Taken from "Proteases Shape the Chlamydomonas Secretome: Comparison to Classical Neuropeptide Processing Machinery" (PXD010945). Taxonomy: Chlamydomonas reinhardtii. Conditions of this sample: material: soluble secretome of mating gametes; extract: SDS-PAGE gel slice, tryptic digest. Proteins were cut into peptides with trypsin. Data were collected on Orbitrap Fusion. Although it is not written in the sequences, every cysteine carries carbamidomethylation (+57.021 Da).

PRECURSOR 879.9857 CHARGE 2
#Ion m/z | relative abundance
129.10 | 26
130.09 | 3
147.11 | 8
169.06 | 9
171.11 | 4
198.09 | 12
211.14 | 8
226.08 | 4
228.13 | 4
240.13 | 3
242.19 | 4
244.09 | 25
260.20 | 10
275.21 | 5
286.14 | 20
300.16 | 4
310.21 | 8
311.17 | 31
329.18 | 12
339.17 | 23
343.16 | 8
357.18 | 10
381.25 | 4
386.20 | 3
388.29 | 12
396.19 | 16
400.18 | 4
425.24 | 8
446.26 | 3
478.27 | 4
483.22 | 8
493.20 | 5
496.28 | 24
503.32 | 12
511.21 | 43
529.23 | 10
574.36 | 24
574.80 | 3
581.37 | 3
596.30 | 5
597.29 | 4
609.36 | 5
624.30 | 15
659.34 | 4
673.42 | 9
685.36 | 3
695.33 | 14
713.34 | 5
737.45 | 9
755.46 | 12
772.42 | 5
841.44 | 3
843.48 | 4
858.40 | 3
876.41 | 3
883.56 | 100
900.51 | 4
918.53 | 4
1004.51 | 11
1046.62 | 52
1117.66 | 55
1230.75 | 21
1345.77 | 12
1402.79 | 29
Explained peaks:
y1 147.11
y2 275.21
y3 388.29
y4 503.32
y5 574.36
y6 673.42
y8 883.56
y9 1046.62
y10 1117.66
y11 1230.75
y12 1345.77
y13 1402.79
b3 244.09
b4 357.18
b6 529.23
b8 713.34
b9 876.41
y1-H2O 129.10
y1-NH3 130.09
b2-H2O 169.06
b3-H2O 226.08
b4-H2O 339.17
b5-H2O 396.19
b6-H2O 511.21
b7-H2O 624.30
b8-H2O 695.33
b9-H2O 858.40
a4 329.18
int. GL 171.11
int. PL 211.14
int. GGL 228.13
int. LK 242.19
int. LGD 286.14
int. DLA 300.16
int. PLV 310.21
int. GLGD 343.16
int. PLVA 381.25
int. PLVAD 496.28
int. PLVADL 609.36
Match: EGGLGDLAYPLVADLKK
Reliability: 99%
Other candidates: nothing close
Calculated monoisotopic mass: 1757.9564 Da; Bond coverage: 13 of 16; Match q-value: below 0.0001; Neutral mass: 1757.957 Da; Order taken from the database: E1-G3, P10-L11